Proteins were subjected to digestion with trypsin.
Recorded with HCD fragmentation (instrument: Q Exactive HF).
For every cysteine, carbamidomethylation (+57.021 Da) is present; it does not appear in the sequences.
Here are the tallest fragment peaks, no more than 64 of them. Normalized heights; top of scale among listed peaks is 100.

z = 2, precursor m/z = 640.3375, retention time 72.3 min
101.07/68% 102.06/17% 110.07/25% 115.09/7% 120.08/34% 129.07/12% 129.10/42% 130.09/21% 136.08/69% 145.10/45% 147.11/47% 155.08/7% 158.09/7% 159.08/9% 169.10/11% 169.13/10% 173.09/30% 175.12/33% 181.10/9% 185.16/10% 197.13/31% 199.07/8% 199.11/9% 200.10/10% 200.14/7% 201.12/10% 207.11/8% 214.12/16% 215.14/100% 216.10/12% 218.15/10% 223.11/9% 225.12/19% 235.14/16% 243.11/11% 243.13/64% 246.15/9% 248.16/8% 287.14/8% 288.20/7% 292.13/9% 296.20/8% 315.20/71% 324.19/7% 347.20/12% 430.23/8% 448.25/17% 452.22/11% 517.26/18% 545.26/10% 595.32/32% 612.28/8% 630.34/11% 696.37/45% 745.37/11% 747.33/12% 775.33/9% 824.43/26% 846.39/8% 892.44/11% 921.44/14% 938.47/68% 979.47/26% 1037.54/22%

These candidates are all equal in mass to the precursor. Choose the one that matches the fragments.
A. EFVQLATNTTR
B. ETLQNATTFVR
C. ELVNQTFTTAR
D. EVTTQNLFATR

C, which is ELVNQTFTTAR.

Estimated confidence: 99%
Fragment assignments: Imm-Q 101.07, a1 102.06, Imm-F 120.08, y1-17 158.09, y1 175.12, a2 215.14, b2-18 225.12, b2 243.13, y2 246.15, b3-18 324.19, y3 347.20, y4 448.25, y5 595.32, y6 696.37, y7 824.43, y8-17 921.44, y8 938.47, y9 1037.54